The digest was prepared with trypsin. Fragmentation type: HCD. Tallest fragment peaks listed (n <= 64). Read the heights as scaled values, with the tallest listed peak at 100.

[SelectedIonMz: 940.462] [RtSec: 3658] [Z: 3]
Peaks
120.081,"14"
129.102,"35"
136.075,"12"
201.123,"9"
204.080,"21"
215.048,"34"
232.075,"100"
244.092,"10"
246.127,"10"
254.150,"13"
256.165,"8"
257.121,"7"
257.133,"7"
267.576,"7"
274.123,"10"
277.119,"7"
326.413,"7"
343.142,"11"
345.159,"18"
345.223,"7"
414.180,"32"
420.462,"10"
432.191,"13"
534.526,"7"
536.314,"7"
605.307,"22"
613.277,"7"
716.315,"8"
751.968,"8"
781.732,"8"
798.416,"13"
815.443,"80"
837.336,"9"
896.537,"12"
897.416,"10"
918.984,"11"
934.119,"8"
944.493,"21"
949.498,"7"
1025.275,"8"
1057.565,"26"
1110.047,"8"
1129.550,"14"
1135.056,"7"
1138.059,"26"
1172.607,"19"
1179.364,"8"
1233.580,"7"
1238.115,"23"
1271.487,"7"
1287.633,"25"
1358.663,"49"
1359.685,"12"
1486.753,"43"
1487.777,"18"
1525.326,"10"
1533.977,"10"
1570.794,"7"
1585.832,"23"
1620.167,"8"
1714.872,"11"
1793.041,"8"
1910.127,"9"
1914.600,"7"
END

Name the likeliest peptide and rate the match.
1. AC[Carbamidomethyl]ISIGNQNFEVKADDLEPIMELGR (confident, 99%)

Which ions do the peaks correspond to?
[(345.223, "y3 +LGR"), (605.307, "y5 +ME"), (815.443, "y7 +PI"), (944.493, "y8 +E"), (1057.565, "y9 +L"), (1172.607, "y10 +D"), (1287.633, "y11 +D"), (1358.663, "y12 +A"), (1486.753, "y13 +K"), (1585.832, "y14 +V"), (1714.872, "y15 +E"), (1138.059, "y20 2+"), (1238.115, "y22 2+ +SI"), (232.075, "b2 +AC[Carbamidomethyl]"), (345.159, "b3 +I"), (432.191, "b4 +S"), (798.416, "y7-NH3"), (1129.550, "y20-NH3 2+"), (414.180, "b4-H2O"), (204.080, "a2"), (201.123, "internal IS"), (246.127, "internal C[Carbamidomethyl]I-CO"), (274.123, "internal C[Carbamidomethyl]I"), (277.119, "internal FE"), (120.081, "imm F")]

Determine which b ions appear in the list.
b2, b3 and b4.

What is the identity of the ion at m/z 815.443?
The ion y7 accounts for m/z 815.443: the last 7 residues (PIMELGR), charge 1+.